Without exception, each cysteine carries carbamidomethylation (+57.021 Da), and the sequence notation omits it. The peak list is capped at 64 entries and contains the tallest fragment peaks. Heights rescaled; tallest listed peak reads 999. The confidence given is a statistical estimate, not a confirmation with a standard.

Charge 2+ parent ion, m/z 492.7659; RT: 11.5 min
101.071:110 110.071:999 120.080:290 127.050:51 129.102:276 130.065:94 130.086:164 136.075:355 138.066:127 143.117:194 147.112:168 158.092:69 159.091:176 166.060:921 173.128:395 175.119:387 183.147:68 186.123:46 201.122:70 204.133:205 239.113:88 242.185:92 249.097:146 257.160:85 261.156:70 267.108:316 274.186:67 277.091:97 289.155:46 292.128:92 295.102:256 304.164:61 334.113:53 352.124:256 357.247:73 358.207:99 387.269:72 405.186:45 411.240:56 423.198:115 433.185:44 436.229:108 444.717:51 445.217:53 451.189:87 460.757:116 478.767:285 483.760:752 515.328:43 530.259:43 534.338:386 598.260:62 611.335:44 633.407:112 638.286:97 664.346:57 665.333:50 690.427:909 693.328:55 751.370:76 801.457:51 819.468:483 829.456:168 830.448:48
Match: [+27.9949]-HEGVFIVR [strong, 90%]
Mods: formylation on the N-terminus
Molecular formula: C45H69N13O12
Mass error: -1.6 ppm
Source protein: rRNA 2'-O-methyltransferase fibrillarin (fbl, Q55CW0)
Position in protein: 105-112
Observed mass: 983.517 Da
Annotation: 175.119 y1, 274.186 y2, 387.269 y3, 534.338 y4, 633.407 y5, 690.427 y6, 819.468 y7, 166.060 b1, 295.102 b2, 352.124 b3, 451.189 b4, 598.260 b5, 158.092 y1-NH3, 257.160 y2-NH3, 801.457 y7-H2O, 277.091 b2-H2O, 334.113 b3-H2O, 433.185 b4-H2O, 693.328 b6-H2O, 138.066 a1, 267.108 a2, 423.198 a4, 483.760 prec-H2O^2+, 304.164 internal-GVF, 110.071 imm H, 120.080 imm F

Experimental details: Organisms in this study: Dictyostelium discoideum and Salmonella enterica subsp. enterica serovar Typhimurium str. 14028S. Proteolytic enzyme: trypsin. Acquisition: HCD on Q Exactive.